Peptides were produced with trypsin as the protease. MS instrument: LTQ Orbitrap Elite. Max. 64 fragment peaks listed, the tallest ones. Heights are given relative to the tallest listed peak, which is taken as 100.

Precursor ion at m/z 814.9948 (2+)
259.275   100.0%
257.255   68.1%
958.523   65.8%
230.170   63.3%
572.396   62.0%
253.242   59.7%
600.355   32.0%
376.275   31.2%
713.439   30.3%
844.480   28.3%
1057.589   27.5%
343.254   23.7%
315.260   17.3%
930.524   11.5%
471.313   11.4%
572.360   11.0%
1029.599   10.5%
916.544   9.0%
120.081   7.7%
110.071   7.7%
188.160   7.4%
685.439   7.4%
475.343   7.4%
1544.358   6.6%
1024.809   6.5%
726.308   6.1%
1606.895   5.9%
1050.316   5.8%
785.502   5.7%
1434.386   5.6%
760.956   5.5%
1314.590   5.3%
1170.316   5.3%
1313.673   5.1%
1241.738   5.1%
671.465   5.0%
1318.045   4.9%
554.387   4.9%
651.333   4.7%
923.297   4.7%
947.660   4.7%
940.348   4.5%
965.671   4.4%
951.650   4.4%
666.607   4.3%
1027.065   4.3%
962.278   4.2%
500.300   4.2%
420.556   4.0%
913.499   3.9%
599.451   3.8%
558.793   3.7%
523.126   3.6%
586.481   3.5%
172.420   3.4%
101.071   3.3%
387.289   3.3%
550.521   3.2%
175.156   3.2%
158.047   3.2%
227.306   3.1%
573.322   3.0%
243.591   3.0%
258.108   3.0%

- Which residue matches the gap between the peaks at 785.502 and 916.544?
  The difference is 131.042, which corresponds to methionine (M), residue mass 131.040.

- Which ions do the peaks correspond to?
  * 376.275 = y1
* 475.343 = y2
* 572.396 = y3
* 671.465 = y4
* 785.502 = y5
* 916.544 = y6
* 343.254 = b1
* 471.313 = b2
* 600.355 = b3
* 713.439 = b4
* 844.480 = b5
* 958.523 = b6
* 1057.589 = b7
* 554.387 = y3-H2O
* 315.260 = a1
* 572.360 = a3
* 685.439 = a4
* 930.524 = a6
* 1029.599 = a7
* 258.108 = internal QE
* 101.071 = imm. Q
* 230.170 = whole tag

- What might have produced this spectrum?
  (+229.16)-IQELMNVPVK(+229.16)
Confidence in the match: 0.99

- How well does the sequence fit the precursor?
  Since the calculated m/z is 814.9941, the error works out to +0.8 ppm.